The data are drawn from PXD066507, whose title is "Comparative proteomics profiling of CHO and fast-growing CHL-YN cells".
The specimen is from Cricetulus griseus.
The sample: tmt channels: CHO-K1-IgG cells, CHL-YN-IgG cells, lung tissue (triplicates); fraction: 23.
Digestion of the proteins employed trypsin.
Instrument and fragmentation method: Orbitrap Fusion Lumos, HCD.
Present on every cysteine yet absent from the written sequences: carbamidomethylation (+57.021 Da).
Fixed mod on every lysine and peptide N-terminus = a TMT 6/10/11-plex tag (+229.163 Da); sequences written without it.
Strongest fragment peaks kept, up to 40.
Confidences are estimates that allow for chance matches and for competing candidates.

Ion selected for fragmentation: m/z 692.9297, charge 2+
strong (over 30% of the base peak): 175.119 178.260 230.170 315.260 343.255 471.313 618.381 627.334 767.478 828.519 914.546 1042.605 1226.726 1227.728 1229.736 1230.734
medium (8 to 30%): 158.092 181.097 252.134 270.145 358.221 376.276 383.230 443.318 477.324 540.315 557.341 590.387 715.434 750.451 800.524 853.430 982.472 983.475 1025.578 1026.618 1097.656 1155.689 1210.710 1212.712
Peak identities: y1 at 175.119; y5 at 557.341; y7 at 767.478; y8 at 914.546; y9 at 1042.605; b1 at 343.255; b2 at 471.313; b3 at 618.381; b4 at 715.434; b5 at 828.519; b7 at 1026.618; b8 at 1097.656; y1-NH3 at 158.092; y5-NH3 at 540.315; y7-NH3 at 750.451; y9-NH3 at 1025.578; a1 at 315.260; a2 at 443.318; a3 at 590.387; a5 at 800.524; int(PTA-H2O) at 252.134; int(PTA) at 270.145; int(LPTA) at 383.230; cleaved tag at 230.170
Proposed sequence: LQFPLPTALR
Estimated confidence: confident
Molecular formula: C63[13C]4H110N15[15N]O15
Calculated monoisotopic mass: 1383.8441 Da
Precursor mass error: +0.5 ppm
Matched intensity: 67%
Cleavages seen: 8 of 9
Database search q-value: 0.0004
Observed mass: 1383.845 Da
Residues whose order the peaks leave open: P6-T7